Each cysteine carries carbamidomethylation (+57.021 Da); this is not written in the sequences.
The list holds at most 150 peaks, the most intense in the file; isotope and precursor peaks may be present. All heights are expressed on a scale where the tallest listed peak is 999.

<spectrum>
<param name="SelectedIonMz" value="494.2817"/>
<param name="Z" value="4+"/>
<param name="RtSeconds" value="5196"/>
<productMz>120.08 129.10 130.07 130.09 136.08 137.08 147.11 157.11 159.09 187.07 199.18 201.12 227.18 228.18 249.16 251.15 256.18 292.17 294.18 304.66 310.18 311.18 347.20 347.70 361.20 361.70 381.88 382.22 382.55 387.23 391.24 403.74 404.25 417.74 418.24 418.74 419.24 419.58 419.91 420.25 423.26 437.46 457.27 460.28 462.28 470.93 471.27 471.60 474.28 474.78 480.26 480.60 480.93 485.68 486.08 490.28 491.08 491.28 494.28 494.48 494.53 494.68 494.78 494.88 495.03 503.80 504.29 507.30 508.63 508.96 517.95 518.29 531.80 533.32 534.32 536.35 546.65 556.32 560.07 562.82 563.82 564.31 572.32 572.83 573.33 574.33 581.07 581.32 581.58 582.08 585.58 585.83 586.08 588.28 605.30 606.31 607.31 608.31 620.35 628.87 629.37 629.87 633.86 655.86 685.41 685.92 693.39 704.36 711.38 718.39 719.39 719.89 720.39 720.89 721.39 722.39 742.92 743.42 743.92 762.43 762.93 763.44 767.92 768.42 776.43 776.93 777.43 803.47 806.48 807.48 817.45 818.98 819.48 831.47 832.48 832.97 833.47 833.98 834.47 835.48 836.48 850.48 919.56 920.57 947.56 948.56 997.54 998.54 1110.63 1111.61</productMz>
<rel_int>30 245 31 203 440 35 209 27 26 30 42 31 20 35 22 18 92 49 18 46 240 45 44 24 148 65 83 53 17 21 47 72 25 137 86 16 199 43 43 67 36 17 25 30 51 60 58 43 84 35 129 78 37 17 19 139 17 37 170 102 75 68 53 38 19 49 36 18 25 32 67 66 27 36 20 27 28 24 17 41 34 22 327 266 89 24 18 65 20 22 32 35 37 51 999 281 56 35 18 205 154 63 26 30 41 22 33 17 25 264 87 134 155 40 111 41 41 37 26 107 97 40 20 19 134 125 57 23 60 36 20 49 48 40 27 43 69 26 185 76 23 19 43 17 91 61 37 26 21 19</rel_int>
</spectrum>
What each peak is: 147.11 y1 +K, 310.18 y2 +Y, 423.26 y3 +I, 536.35 y4 +L, 850.48 y6 +WQ, 503.80 y7 2+ +R, 572.32 y8 2+ +H, 381.88 y8 3+, 628.87 y9 2+ +L, 419.58 y9 3+, 685.41 y10 2+ +I, 457.27 y10 3+, 742.92 y11 2+ +D, 256.18 b2 +RV, 419.24 b3 +Y, 490.28 b4 +A, 605.30 b5 +D, 718.39 b6 +I, 831.47 b7 +L, 562.82 b9 2+ +HR, 655.86 b10 2+ +W, 719.89 b11 2+ +Q, 480.26 b11 3+, 776.43 b12 2+ +L, 517.95 b12 3+, 832.97 b13 2+ +I, 129.10 y1-H2O, 130.09 y1-NH3, 292.17 y2-H2O, 563.82 y8-NH3 2+, 620.35 y9-NH3 2+, 120.08 b2-NH3 2+, 588.28 b5-NH3, 711.38 b11-NH3 2+, 767.92 b12-NH3 2+, 228.18 a2, 391.24 a3, 462.28 a4, 494.28 parent 4+, 187.07 internal-AD, 199.18 internal-IL-CO, 227.18 internal-IL, 251.15 internal-LH, 608.31 internal-HRWQ, 136.08 imm(Y), 159.09 imm(W), 137.08 imm(Y) isotope, 311.18 y2 isotope, 382.22 y8 3+ isotope, 382.55 y8 3+ 2nd isotope, 419.91 y9 3+ isotope, 420.25 b3 isotope, 480.60 b11 3+ isotope, 480.93 b11 3+ 2nd isotope, 491.28 b4 isotope, 494.53 parent 4+ isotope, 494.78 parent 4+ 2nd isotope, 495.03 parent 4+ 3rd isotope, 504.29 y7 2+ isotope, 518.29 b12 3+ isotope, 564.31 y8-NH3 2+ isotope, 572.83 y8 2+ isotope, 573.33 y8 2+ 2nd isotope, 606.31 b5 isotope, 607.31 b5 2nd isotope, 629.37 y9 2+ isotope, 629.87 y9 2+ 2nd isotope, 685.92 y10 2+ isotope, 719.39 b6 isotope, 720.39 b11 2+ isotope, 720.89 b11 2+ 2nd isotope, 743.42 y11 2+ isotope, 743.92 y11 2+ 2nd isotope, 768.42 b12-NH3 2+ isotope, 776.93 b12 2+ isotope, 777.43 b12 2+ 2nd isotope, 832.48 b7 isotope, 833.47 b13 2+ isotope, 833.98 b13 2+ 2nd isotope
Match: RVYADILHRWQLIYK
P(correct): 99%
Next best: -
PTMs: none | Chemical formula: C94H144N26O21 | Theoretical neutral mass: 1973.0999 Da | Error: -1.1 ppm | Bonds covered: 13 of 14 | Organism: Trichoplusia ni | Neutral mass: 1973.098 Da

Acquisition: This one is from Trichoplusia ni. Sample details: strain: High Five cells; material: purified recombinant human UBR4/KCMF1/CALM1 complex with copurified insect proteins; extract: HisTrap affinity and size-exclusion purification. Protein digestion was performed with trypsin. How were the spectra acquired? On Orbitrap Exploris 480, using HCD.